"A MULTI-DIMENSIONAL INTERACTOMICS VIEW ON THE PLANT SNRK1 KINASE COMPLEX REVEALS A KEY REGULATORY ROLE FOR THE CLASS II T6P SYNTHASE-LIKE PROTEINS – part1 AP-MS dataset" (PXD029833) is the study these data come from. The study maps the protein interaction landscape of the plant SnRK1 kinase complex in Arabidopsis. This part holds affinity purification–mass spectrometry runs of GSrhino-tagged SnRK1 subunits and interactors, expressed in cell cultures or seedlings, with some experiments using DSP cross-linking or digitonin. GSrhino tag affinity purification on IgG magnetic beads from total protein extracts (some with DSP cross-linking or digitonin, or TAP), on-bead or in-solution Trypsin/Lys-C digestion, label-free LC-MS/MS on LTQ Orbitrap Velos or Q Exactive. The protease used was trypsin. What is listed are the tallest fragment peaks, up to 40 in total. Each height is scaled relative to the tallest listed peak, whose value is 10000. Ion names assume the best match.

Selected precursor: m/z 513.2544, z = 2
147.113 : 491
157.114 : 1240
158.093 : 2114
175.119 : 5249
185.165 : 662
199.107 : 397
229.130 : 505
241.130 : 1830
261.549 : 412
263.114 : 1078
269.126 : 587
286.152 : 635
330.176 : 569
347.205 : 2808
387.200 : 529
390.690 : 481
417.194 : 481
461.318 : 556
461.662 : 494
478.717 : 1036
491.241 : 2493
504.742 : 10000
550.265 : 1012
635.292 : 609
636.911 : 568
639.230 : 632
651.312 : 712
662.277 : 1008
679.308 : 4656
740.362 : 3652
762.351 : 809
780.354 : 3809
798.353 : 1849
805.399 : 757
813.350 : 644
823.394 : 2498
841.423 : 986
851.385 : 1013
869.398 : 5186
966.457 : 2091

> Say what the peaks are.
ion	m/z
y1-NH3	158.09
y1	175.12
y2-NH3	229.13
b2-NH3	269.13
b2	286.15
y3-NH3	330.18
y3	347.21
b3	387.20
b7-H2O^2	417.19
prec-NH3^2	504.74
b4	550.27
a5	651.31
b5-NH3	662.28
b5	679.31
y6	740.36
b6-H2O	762.35
b6	780.35
a7	823.39
b7	851.39
y7	869.40

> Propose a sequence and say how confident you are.
RETYETAR [0.99]

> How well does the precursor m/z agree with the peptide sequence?
The theoretical value, m/z 513.2542, yields a relative error of +0.5 ppm.

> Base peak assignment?
m/z 504.742: prec-NH3^2, the whole peptide after loss of ammonia.

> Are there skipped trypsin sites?
No cut occurred after R1, so the count is 1.

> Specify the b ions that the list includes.
b2, b3, b4, b5, b6 and b7.